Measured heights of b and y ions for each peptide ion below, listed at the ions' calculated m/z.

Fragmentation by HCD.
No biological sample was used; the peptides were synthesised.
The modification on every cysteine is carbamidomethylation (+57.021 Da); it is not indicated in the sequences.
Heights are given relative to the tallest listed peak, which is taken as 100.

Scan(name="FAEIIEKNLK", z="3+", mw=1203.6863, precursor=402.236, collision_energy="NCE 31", ms2=[(744.461, 100, "y6"), (631.377, 90, "y5"), (529.316, 76, "y9 2+"), (429.276, 66, "y7 2+"), (502.335, 53, "y4"), (147.113, 44, "y1"), (219.113, 42, "b2"), (374.240, 40, "y3"), (857.545, 38, "y7"), (372.734, 37, "y6 2+"), (348.155, 34, "b3"), (493.798, 27, "y8 2+"), (260.197, 12, "y2"), (461.239, 7, "b4"), (316.192, 3, "y5 2+"), (251.671, 2, "y4 2+"), (986.588, 2, "y8"), (945.504, 1, "b8")])

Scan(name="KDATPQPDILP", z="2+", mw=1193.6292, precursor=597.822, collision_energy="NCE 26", ms2=[(116.071, 100, "y1"), (1079.573, 77, "b10"), (966.489, 54, "b9"), (229.155, 24, "y2"), (483.748, 22, "b9 2+"), (853.405, 18, "b8"), (641.325, 16, "b6"), (416.214, 10, "b4"), (540.290, 10, "b10 2+"), (427.206, 7, "b8 2+"), (554.318, 4, "y5"), (244.129, 2, "b2"), (779.430, 2, "y7"), (315.166, 1, "b3"), (321.166, 1, "b6 2+")])

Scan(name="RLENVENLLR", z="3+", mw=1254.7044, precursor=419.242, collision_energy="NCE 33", ms2=[(513.278, 100, "b4"), (515.330, 55, "y4"), (644.373, 32, "y5"), (175.119, 30, "y1"), (399.235, 29, "b3"), (612.346, 27, "b5"), (288.203, 19, "y2"), (270.192, 14, "b2"), (401.287, 12, "y3"), (741.389, 5, "b6"), (855.432, 2, "b7")])

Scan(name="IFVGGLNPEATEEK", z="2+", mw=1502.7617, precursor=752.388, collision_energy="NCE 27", ms2=[(261.160, 100, "b2"), (1144.548, 84, "y11"), (803.378, 68, "y7"), (1243.616, 56, "y12"), (917.421, 38, "y8"), (622.312, 32, "y12 2+"), (1087.527, 19, "y10"), (695.846, 11, "y13 2+"), (360.228, 10, "b3"), (474.271, 9, "b5"), (506.246, 9, "y4"), (1030.505, 9, "y9"), (577.283, 8, "y5"), (701.398, 7, "b7"), (587.355, 6, "b6"), (276.155, 5, "y2"), (417.250, 4, "b4"), (1390.685, 4, "y13"), (147.113, 3, "y1"), (405.198, 3, "y3"), (572.778, 3, "y11 2+"), (706.325, 3, "y6"), (459.214, 2, "y8 2+"), (402.193, 1, "y7 2+")])

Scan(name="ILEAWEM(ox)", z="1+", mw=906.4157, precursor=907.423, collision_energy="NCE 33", ms2=[(227.175, 100, "b2"), (356.218, 92, "b3"), (295.096, 75, "y2"), (481.175, 72, "y3"), (427.255, 59, "b4"), (166.053, 53, "y1"), (613.334, 24, "b5"), (742.377, 20, "b6"), (552.212, 19, "y4"), (681.255, 4, "y5"), (794.339, 3, "y6")])

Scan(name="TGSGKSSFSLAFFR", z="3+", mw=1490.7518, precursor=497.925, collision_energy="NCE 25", ms2=[(540.293, 100, "y4"), (469.256, 62, "y3"), (667.349, 24, "y12 2+"), (653.377, 22, "y5"), (839.389, 21, "b9"), (159.076, 17, "b2"), (695.859, 17, "y13 2+"), (740.409, 16, "y6"), (322.187, 15, "y2"), (752.357, 9, "b8"), (420.198, 7, "b9 2+"), (270.650, 6, "y4 2+"), (327.192, 6, "y5 2+"), (605.289, 6, "b7"), (175.119, 5, "y1"), (623.833, 5, "y11 2+"), (476.740, 4, "b10 2+"), (952.473, 4, "b10"), (235.132, 3, "y3 2+"), (1061.542, 3, "y9"), (246.108, 2, "b3"), (370.708, 2, "y6 2+"), (376.682, 2, "b8 2+"), (431.225, 2, "b5"), (512.259, 2, "b11 2+"), (518.257, 2, "b6"), (595.322, 1, "y10 2+"), (974.509, 1, "y8"), (1023.511, 1, "b11")])

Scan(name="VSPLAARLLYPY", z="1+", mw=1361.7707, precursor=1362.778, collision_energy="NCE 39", ms2=[(695.420, 100, "b7"), (279.134, 86, "y2"), (468.282, 56, "b5"), (397.245, 37, "b4"), (539.319, 30, "b6"), (808.504, 23, "b8"), (284.160, 22, "b3"), (1084.651, 19, "b10"), (921.588, 15, "b9"), (442.197, 14, "y3"), (824.466, 12, "y6"), (1176.678, 9, "y10"), (187.108, 7, "b2")])

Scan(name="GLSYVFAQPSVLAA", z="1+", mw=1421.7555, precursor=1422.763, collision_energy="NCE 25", ms2=[(557.329, 100, "y6"), (866.441, 78, "b8"), (738.382, 35, "b7"), (685.388, 31, "y7"), (1149.594, 30, "b11"), (1262.678, 29, "b12"), (1333.715, 20, "b13"), (520.277, 19, "b5"), (963.493, 10, "b9")])

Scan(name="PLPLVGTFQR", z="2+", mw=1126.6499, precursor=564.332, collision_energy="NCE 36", ms2=[(917.520, 100, "y8"), (707.383, 84, "y6"), (211.144, 62, "b2"), (608.315, 52, "y5"), (820.468, 34, "y7"), (459.264, 12, "y8 2+"), (175.119, 7, "y1"), (551.294, 6, "y4"), (450.246, 5, "y3"), (308.197, 4, "b3"), (1030.604, 3, "y9"), (303.178, 2, "y2"), (421.281, 2, "b4")])

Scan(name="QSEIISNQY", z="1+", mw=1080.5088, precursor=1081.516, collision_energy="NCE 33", ms2=[(345.140, 100, "b3"), (458.225, 79, "b4"), (216.098, 34, "b2"), (310.140, 16, "y2"), (571.309, 11, "b5"), (624.299, 7, "y5"), (424.183, 6, "y3"), (511.215, 4, "y4"), (658.341, 4, "b6"), (772.384, 4, "b7"), (900.442, 3, "b8")])